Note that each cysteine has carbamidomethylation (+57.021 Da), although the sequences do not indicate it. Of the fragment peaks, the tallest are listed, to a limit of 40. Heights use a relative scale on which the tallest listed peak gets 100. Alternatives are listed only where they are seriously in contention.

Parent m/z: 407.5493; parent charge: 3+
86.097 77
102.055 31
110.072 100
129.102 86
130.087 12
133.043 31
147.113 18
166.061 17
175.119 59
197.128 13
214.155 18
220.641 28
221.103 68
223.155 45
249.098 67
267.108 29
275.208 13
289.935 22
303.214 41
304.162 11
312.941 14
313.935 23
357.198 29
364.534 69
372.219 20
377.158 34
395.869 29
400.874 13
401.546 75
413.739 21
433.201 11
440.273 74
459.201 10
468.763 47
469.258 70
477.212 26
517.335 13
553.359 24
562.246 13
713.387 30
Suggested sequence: EHQICIHKR
Reliability: high, 99%
PTMs: only the fixed ones
Backbone bonds with an ion: 8 of 8
Protein match: Autophagy-related protein 9A (ATG9A, Q7Z3C6)
Neutral mass: 1219.626 Da
Order not fixed by the main ion series: none
Ions assigned:
| m/z | ion |
|---|---|
| 86.097 | imm(L/I) |
| 102.055 | a1 |
| 110.072 | imm(H) |
| 133.043 | imm(C(cam)) |
| 175.119 | y1 |
| 220.641 | y3^2 |
| 249.098 | b2-H2O |
| 267.108 | b2 |
| 303.214 | y2 |
| 357.198 | y5^2 |
| 364.534 | y8^3 |
| 377.158 | b3-H2O |
| 401.546 | precursor-H2O^3 |
| 413.739 | y6^2 |
| 440.273 | y3 |
| 469.258 | y7-NH3^2 |
| 553.359 | y4 |
| 713.387 | y5 |

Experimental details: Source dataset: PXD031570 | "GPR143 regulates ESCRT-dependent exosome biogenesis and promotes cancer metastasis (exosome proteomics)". Material from Homo sapiens was analysed. The study asks how the receptor GPR143 affects ESCRT-dependent exosome biogenesis and the protein cargo of exosomes in cancer cells. Exosomes purified from MCF7 breast cancer cells expressing a control shRNA or a GPR143 shRNA were compared by proteomics. Each exosome sample appears to have been run as six gel slices, in three replicates per group. Experimental condition: strain: MCF7; material: exosomes. Spectrometer: Q Exactive.